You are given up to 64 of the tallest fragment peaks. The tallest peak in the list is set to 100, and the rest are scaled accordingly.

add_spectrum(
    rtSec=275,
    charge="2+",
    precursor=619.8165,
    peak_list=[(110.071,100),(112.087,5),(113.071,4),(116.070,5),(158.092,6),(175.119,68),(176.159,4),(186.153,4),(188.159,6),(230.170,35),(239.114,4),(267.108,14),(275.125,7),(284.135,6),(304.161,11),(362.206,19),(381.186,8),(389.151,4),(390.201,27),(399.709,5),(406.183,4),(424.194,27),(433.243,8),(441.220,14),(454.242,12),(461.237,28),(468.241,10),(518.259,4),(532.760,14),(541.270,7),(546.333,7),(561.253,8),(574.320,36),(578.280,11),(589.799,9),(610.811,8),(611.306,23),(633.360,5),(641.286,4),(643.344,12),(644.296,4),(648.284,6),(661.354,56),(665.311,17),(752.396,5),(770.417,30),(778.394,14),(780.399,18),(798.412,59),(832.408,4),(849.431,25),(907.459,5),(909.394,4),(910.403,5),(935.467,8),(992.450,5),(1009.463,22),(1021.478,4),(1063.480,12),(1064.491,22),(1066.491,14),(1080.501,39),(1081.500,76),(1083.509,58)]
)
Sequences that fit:
#1 (+229.16)-C(+57.02)ALSHHER [confident]
Protein: Serotransferrin (TF, P02787)
Protein positions: 364-371
Assigned peaks:
110.071 immonium H
112.087 immonium R-NH3
158.092 y(1)-NH3
175.119 y(1)
230.170 tag ion
239.114 internal-HE-CO
267.108 internal-HE
275.125 internal-HH
304.161 y(2)
362.206 a(1)
381.186 y(6)-NH3++
390.201 b(1)
399.709 b(5)++
424.194 y(3)-NH3
433.243 a(2)
441.220 y(3)
461.237 b(2)
468.241 b(6)++
532.760 b(7)++
561.253 y(4)-NH3
574.320 b(3)
578.280 y(4)
610.811 prec-H2O++
611.306 prec-NH3++
633.360 a(4)
643.344 b(4)-H2O
648.284 y(5)-NH3
661.354 b(4)
665.311 y(5)
770.417 a(5)
778.394 y(6)
780.399 b(5)-H2O
798.412 b(5)
832.408 y(7)-NH3
849.431 y(7)
935.467 b(6)

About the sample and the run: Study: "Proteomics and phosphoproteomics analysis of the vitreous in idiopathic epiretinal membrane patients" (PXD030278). Taxonomy: Homo sapiens. The sample: material: vitreous humor. Enzyme used for proteolysis: trypsin. Instrument: Orbitrap Exploris 480; fragmentation: HCD.